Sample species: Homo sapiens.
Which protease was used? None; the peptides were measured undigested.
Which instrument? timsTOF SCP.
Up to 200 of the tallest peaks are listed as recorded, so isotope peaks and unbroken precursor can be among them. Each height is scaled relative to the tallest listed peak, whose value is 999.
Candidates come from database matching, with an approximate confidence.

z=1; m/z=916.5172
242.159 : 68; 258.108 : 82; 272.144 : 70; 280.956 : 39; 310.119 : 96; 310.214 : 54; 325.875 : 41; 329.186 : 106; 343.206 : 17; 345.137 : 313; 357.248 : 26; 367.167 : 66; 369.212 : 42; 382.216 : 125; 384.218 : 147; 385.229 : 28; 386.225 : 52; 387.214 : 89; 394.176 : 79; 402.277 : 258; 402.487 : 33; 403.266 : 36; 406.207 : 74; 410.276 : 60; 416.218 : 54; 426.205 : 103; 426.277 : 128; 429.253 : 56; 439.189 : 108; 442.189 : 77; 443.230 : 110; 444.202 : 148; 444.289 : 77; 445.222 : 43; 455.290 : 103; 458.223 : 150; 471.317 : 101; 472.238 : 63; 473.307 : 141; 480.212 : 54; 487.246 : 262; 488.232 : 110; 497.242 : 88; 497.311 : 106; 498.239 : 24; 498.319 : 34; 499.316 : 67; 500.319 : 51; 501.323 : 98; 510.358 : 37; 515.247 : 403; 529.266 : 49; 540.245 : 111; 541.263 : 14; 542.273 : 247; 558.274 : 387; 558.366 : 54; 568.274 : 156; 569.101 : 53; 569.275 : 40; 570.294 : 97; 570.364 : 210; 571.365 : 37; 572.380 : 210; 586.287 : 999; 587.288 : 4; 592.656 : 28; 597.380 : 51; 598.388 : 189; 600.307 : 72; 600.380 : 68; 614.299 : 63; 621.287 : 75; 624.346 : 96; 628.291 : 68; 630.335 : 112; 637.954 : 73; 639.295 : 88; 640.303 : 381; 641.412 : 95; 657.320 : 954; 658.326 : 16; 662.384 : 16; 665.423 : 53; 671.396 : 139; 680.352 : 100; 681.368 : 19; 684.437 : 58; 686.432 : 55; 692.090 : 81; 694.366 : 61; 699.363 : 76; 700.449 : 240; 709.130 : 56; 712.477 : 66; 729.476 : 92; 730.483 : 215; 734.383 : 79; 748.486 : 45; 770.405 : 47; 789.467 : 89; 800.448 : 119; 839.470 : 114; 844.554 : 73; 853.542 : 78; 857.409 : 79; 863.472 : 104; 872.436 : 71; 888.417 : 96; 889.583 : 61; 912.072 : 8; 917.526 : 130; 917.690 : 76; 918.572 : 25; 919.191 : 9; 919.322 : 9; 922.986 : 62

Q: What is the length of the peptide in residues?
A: Its length is 9 residues.

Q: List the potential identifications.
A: SEQVAAALK
How sure: firm, 99%

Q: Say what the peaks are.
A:
586.287 b6
657.320 b7
515.247 b5
640.303 b7-NH3
345.137 b3
487.246 a5
402.277 y4
700.449 y7
572.380 y6
568.274 b6-H2O
444.202 b4
473.307 y5
426.205 b4-H2O
497.242 b5-H2O
639.295 b7-H2O
416.218 a4
770.405 b8
569.275 b6-H2O isotope
498.239 b5-H2O isotope
658.326 b7 isotope
587.288 b6 isotope

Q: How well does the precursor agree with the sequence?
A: That is an error of +8.0 ppm, since the calculated m/z is 916.5098.

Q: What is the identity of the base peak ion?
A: The peak at m/z 586.287 belongs to b6, i.e. the first 6 residues (SEQVAA), charge 1+.